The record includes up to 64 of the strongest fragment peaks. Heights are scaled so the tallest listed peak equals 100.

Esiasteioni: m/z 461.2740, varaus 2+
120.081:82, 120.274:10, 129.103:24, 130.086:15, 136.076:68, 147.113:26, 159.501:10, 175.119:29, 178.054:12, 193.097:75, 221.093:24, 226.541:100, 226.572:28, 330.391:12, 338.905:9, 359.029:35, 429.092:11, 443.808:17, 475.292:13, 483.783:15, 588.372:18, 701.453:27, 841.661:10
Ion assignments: 193.097 = a2; 136.076 = imm. Y; 701.453 = y6; 147.113 = y1; 129.103 = y1-H2O; 221.093 = b2; 588.372 = y5; 130.086 = y1-NH3; 475.292 = y4
Best candidate: GYLLQTVK [98%]
Mods: none; Calculated mass: 920.5331 Da; Mass error: +0.4 ppm; Explained intensity: 43%; Backbone bonds with an ion: 4 of 7; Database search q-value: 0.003; Precursor neutral mass: 920.533 Da; Stretches of unproven order: G1-Y2, Q5-V7

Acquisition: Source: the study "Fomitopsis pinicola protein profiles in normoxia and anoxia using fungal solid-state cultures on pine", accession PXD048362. Taxonomy: Fomitopsis pinicola. Digestion: trypsin. Spectrometer: Orbitrap Exploris 480.